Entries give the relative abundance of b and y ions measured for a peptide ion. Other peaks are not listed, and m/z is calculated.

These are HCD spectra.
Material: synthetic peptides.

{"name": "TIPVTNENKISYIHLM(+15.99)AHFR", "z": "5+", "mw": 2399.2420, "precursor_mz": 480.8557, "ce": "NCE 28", "msms": [[175.119,18,"y(1)+"],[215.139,52,"b(2)+"],[322.187,10,"y(2)+"],[395.705,14,"y(6)++"],[459.246,10,"y(3)+"],[464.235,42,"y(7)++"],[468.580,5,"y(11)+++"],[511.278,13,"y(12)+++"],[520.777,11,"y(8)++"],[530.283,17,"y(4)+"],[549.293,6,"y(13)+++"],[592.307,4,"y(14)+++"],[602.308,18,"y(9)++"],[630.321,28,"y(15)+++"],[645.824,100,"y(10)++"],[664.004,95,"y(16)+++"],[677.319,14,"y(5)+"],[697.026,29,"y(17)+++"],[702.366,50,"y(11)++"],[766.414,6,"y(12)++"],[790.403,23,"y(6)+"],[927.462,12,"y(7)+"]]}

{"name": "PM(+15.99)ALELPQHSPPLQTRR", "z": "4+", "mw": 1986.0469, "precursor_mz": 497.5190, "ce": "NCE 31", "msms": [[175.119,30,"y(1)+"],[245.095,29,"b(2)+"],[316.133,10,"b(3)+"],[364.540,23,"y(9)+++"],[385.735,4,"y(6)++"],[407.227,14,"y(10)+++"],[429.217,8,"b(4)+"],[434.262,62,"y(7)++"],[439.578,51,"y(11)+++"],[477.272,39,"y(12)+++"],[477.778,81,"y(8)++"],[517.260,13,"b(9)++"],[546.307,76,"y(9)++"],[557.981,9,"y(14)+++"],[558.259,27,"b(5)+"],[560.776,7,"b(10)++"],[581.660,18,"y(15)+++"],[610.336,32,"y(10)++"],[658.863,100,"y(11)++"],[671.343,32,"b(6)+"],[779.926,22,"y(13)++"],[836.468,7,"y(14)++"],[896.455,8,"b(8)+"]]}

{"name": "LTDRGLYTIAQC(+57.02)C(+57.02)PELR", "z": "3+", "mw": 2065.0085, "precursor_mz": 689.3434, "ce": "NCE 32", "msms": [[175.119,42,"y(1)+"],[215.139,13,"b(2)+"],[257.653,8,"y(4)++"],[288.203,31,"y(2)+"],[337.668,4,"y(5)++"],[417.246,5,"y(3)+"],[417.683,8,"y(6)++"],[460.745,12,"b(8)++"],[481.713,4,"y(7)++"],[486.267,3,"b(4)+"],[514.298,66,"y(4)+"],[543.289,4,"b(5)+"],[573.773,5,"y(9)++"],[656.373,18,"b(6)+"],[674.329,58,"y(5)+"],[819.436,25,"b(7)+"],[834.360,100,"y(6)+"],[920.484,79,"b(8)+"],[962.418,73,"y(7)+"],[1104.605,21,"b(10)+"],[1146.539,7,"y(9)+"],[1232.663,11,"b(11)+"],[1247.587,3,"y(10)+"]]}

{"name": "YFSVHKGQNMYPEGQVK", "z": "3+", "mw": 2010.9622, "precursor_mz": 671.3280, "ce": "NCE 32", "msms": [[147.113,8,"y(1)+"],[246.181,7,"y(2)+"],[311.139,18,"b(2)+"],[329.182,17,"y(6)++"],[398.171,8,"b(3)+"],[410.714,2,"y(7)++"],[431.261,17,"y(4)+"],[531.262,3,"b(9)++"],[560.304,6,"y(5)+"],[596.782,6,"b(10)++"],[597.285,3,"y(10)++"],[657.357,100,"y(6)+"],[678.314,6,"b(11)++"],[689.843,8,"y(12)++"],[758.372,25,"y(13)++"],[807.906,3,"y(14)++"],[820.420,19,"y(7)+"],[851.422,41,"y(15)++"],[924.957,5,"y(16)++"],[951.460,3,"y(8)+"],[1192.557,3,"b(10)+"],[1193.562,3,"y(10)+"],[1250.583,13,"y(11)+"]]}

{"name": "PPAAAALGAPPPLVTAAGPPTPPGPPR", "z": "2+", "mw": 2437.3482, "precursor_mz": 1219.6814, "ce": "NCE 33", "msms": [[175.119,1,"y(1)+"],[195.113,5,"b(2)+"],[266.150,24,"b(3)+"],[337.187,36,"b(4)+"],[369.224,2,"y(3)+"],[408.224,33,"b(5)+"],[426.246,1,"y(4)+"],[479.261,44,"b(6)+"],[523.299,2,"y(5)+"],[592.345,27,"b(7)+"],[608.328,3,"y(13)++"],[620.352,13,"y(6)+"],[649.367,29,"b(8)+"],[720.404,72,"b(9)+"],[721.399,21,"y(7)+"],[762.930,1,"y(16)++"],[811.457,18,"y(17)++"],[817.457,5,"b(10)+"],[818.452,4,"y(8)+"],[859.983,32,"y(18)++"],[914.509,1,"b(11)+"],[915.505,10,"y(9)+"],[972.526,9,"y(10)+"],[1043.563,5,"y(11)+"],[1114.600,5,"y(12)+"],[1215.648,9,"y(13)+"],[1314.716,3,"y(14)+"],[1524.853,9,"y(16)+"],[1621.906,18,"y(17)+"],[1718.959,100,"y(18)+"],[1789.996,6,"y(19)+"],[1847.017,13,"y(20)+"],[1960.101,4,"y(21)+"]]}

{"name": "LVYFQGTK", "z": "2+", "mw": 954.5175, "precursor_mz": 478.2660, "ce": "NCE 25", "msms": [[147.113,1,"y(1)+"],[213.160,44,"b(2)+"],[248.160,1,"y(2)+"],[290.658,1,"y(5)++"],[305.182,5,"y(3)+"],[372.190,9,"y(6)++"],[376.223,2,"b(3)+"],[421.724,2,"y(7)++"],[433.241,6,"y(4)+"],[523.292,1,"b(4)+"],[580.309,13,"y(5)+"],[651.350,1,"b(5)+"],[743.372,100,"y(6)+"],[809.419,1,"b(7)+"],[842.441,10,"y(7)+"]]}